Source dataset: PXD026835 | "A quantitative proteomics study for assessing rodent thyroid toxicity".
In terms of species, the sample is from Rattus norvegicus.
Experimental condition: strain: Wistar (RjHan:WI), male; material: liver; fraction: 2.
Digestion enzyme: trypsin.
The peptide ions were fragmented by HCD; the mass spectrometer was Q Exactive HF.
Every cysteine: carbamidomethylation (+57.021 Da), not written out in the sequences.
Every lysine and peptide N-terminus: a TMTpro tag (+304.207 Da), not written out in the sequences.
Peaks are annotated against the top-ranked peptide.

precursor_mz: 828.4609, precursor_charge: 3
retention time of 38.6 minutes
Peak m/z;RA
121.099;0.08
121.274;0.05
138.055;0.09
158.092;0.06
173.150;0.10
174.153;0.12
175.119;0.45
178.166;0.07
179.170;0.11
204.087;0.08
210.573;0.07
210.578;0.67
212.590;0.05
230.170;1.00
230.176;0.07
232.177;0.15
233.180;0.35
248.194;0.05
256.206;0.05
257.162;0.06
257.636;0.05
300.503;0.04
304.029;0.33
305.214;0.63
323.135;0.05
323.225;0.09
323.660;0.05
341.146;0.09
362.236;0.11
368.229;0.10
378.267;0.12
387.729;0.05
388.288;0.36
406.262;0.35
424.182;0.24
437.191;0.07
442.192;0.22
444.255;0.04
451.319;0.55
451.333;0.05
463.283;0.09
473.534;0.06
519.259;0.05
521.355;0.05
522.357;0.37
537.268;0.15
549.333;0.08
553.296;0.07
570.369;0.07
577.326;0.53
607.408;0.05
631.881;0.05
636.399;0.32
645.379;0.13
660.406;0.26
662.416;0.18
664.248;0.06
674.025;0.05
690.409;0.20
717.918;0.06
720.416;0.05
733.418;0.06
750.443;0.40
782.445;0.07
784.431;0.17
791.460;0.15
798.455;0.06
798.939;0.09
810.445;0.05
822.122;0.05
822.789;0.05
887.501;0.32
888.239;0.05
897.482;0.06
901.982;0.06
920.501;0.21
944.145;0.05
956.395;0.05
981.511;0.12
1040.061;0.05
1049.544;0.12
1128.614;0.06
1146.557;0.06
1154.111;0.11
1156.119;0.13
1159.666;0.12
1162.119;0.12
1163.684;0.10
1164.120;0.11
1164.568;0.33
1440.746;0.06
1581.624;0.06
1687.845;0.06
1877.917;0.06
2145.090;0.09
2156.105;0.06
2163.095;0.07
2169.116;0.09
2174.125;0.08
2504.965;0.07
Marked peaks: 451.319 (y1); 522.357 (y2); 636.399 (y3); 750.443 (y4); 887.501 (y5); 444.255 (y5^2); 660.406 (y6^2); 717.918 (y7^2); 782.445 (y8^2); 897.482 (y10^2); 406.262 (b1); 463.283 (b2); 577.326 (b3); 690.409 (b4); 791.460 (b5); 920.501 (b6); 1049.544 (b7); 1164.568 (b8); 798.939 (b9^2); 981.511 (b12^2); 733.418 (y4-17); 1146.557 (b8-18); 378.267 (a1); 549.333 (a3); 662.416 (a4); 822.789 (prec-17^3); 437.191 (int(HNNA)); 798.455 (int(KHNN)); 305.214 (tag ion)
Putative peptide: TGNLTEEDKHNNAK (confidence 0.99)
PTMs: only the fixed ones | Formula: C87[13C]21H178N24[15N]6O35 | Explained intensity: 42% | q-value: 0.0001 | Protein match: Plastin-3 (Pls3, Q63598) | Protein positions: 574-587 | Observed mass: 2482.361 Da | Order taken from the database: none